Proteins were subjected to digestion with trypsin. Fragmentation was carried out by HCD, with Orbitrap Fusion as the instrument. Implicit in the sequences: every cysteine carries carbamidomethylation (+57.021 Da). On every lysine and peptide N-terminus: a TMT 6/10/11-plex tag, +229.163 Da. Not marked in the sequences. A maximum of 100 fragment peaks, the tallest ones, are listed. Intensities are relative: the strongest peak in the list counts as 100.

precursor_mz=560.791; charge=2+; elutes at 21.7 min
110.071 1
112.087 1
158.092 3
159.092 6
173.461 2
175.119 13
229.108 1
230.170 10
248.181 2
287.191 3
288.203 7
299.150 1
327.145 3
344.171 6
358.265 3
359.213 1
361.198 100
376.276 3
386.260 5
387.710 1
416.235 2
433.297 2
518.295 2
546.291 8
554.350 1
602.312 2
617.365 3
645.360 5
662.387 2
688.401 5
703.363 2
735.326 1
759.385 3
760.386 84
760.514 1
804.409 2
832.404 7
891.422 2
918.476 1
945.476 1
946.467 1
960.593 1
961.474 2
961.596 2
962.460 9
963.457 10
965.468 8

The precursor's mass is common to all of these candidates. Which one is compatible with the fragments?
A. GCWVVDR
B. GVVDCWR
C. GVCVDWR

Candidate C. Matched b and y fragment ions: 3 for A, 7 for B and 9 for C.

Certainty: 99%
Marked peaks: 175.119: y1, 361.198: y2, 735.326: y5, 287.191: b1, 386.260: b2, 546.291: b3, 645.360: b4, 760.386: b5, 946.467: b6, 158.092: y1-NH3, 344.171: y2-NH3, 358.265: a2, 518.295: a3, 617.365: a4, 918.476: a6, 112.087: immonium R-NH3, 159.092: immonium W, 230.170: tag ion